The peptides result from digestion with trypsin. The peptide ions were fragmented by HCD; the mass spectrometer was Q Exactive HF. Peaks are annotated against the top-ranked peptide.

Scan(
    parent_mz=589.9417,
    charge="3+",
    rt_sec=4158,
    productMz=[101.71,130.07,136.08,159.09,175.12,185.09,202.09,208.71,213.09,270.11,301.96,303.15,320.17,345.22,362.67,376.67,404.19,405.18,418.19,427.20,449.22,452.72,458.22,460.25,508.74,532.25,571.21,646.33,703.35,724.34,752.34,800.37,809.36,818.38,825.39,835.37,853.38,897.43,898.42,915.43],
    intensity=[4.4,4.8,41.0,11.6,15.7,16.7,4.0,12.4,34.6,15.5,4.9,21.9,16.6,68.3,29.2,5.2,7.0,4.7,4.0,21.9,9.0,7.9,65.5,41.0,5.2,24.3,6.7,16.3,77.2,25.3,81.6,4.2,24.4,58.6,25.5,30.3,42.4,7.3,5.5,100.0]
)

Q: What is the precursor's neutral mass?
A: First m/z − 1.00728, then × 3: 1766.803 Da.

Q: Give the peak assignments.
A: 175.12: y1 | 345.22: y3 | 460.25: y4 | 646.33: y5 | 703.35: y6 | 818.38: y7 | 915.43: y8 | 458.22: y8++ | 508.74: y9++ | 320.17: b2 | 532.25: b4 | 752.34: b6 | 376.67: b6++ | 853.38: b7 | 427.20: b7++ | 800.37: y7-H2O | 897.43: y8-H2O | 449.22: y8-H2O++ | 303.15: b2-NH3 | 835.37: b7-H2O | 418.19: b7-H2O++ | 724.34: a6 | 825.39: a7 | 185.09: int. PD-CO | 213.09: int. PD | 270.11: int. PDG | 571.21: int. PDGWD | 136.08: Imm-Y | 159.09: Imm-W

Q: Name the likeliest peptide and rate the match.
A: YRPDGYTPDGWDGLR
Match confidence: 99%

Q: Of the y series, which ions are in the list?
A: y1, y3, y4, y5, y6, y7, y8 and y9.

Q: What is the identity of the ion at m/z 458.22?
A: The peak at m/z 458.22 belongs to y8++, i.e. the last 8 residues (PDGWDGLR), charge 2+.

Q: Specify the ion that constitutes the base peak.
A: The identity of the m/z 915.43 peak is y8: the last 8 residues (PDGWDGLR), charge 1+.

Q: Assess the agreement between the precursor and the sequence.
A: With a calculated m/z of 589.9410, the error comes to +1.1 ppm.